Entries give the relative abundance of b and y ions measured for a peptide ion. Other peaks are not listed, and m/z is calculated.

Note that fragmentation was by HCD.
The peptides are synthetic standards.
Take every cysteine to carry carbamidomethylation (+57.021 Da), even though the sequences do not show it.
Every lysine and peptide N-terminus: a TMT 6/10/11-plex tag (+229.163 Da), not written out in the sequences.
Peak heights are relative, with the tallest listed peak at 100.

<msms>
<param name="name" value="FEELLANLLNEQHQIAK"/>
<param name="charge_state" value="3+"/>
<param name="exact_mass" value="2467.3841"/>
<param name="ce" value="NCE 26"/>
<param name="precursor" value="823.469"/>
<mzs>447.31 560.40 688.46 955.00 413.26 825.51 890.98 376.28 1011.55 1046.57 477.29 598.83 748.41 861.49 932.53 1047.07</mzs>
<intensities>100 100 100 100 75 75 75 50 50 50 25 25 25 25 25 25</intensities>
<ion>"y2" "y3" "y4" "b14++" "y5++" "y5" "b13++" "y1" "b15++" "b7" "y6++" "y8++" "b4" "b5" "b6" "b16++"</ion>
</msms>

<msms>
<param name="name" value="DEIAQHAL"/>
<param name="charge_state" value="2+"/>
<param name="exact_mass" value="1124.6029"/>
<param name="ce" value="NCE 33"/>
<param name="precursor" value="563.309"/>
<mzs>462.24 786.42 497.76 340.20 658.36 587.32 474.24 203.14 345.20 132.10 468.26 539.29 923.48</mzs>
<intensities>100 81 55 24 23 15 9 4 3 1 1 1 1</intensities>
<ion>"b6++" "b5" "b7++" "y3" "b4" "b3" "b2" "y2" "b1" "y1" "y4" "y5" "b6"</ion>
</msms>

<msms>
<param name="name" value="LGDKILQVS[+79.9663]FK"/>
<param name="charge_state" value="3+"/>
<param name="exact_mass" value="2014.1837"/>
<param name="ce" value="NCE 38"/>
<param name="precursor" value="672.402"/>
<mzs>613.90 515.30 549.87 493.33 376.28 523.34 436.78 663.43 343.25 872.56 400.28 750.95 690.34</mzs>
<intensities>100 77 71 62 43 42 38 37 31 24 8 5 3</intensities>
<ion>"b7++" "b3" "b6++" "b5++" "y1" "y2" "b4++" "b8++" "b1" "b4" "b2" "y8++" "y3"</ion>
</msms>

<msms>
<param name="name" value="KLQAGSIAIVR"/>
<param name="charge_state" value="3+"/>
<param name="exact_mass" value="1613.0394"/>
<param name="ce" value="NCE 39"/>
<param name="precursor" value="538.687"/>
<mzs>175.12 614.39 522.33 578.88 414.79 294.22 350.76 786.48 478.82 715.45 670.94 450.31 458.31 914.54 1027.63 274.19 720.47 387.27 571.39 587.43 658.42 514.32 1227.78 700.51 1043.66 1156.75</mzs>
<intensities>100 93 76 56 50 34 25 16 15 14 13 12 10 9 9 8 6 5 4 4 4 2 2 1 1 1</intensities>
<ion>"y1" "b8++" "b6++" "b7++" "b3++" "b1++" "b2++" "y8" "b5++" "y7" "b9++" "b4++" "y4" "y9" "y10" "y2" "b10++" "y3" "y5" "b1" "y6" "y10++" "b8" "b2" "b6" "b7"</ion>
</msms>

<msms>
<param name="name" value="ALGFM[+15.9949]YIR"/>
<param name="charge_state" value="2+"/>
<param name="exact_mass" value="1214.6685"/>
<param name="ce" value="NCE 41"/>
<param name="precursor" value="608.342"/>
<mzs>175.12 618.38 301.21 471.31 414.29 451.27 765.42 288.20 928.48</mzs>
<intensities>100 89 61 56 30 19 14 11 3</intensities>
<ion>"y1" "b4" "b1" "b3" "b2" "y3" "b5" "y2" "b6"</ion>
</msms>

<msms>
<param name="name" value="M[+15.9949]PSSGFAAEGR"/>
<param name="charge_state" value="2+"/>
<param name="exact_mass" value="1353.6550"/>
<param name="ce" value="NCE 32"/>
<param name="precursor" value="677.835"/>
<mzs>978.46 377.21 232.14 1123.53 175.12 707.35 794.38 923.45 852.41 994.49 881.41 489.74 648.32 705.34 503.26 650.33 1180.55 361.18 432.22 561.29</mzs>
<intensities>100 49 48 13 11 7 7 7 5 5 4 3 3 3 2 2 2 1 1 1</intensities>
<ion>"y10" "b1" "y2" "b9" "y1" "y7" "y8" "b7" "b6" "b8" "y9" "y10++" "b4" "b5" "y5" "y6" "b10" "y3" "y4" "b3"</ion>
</msms>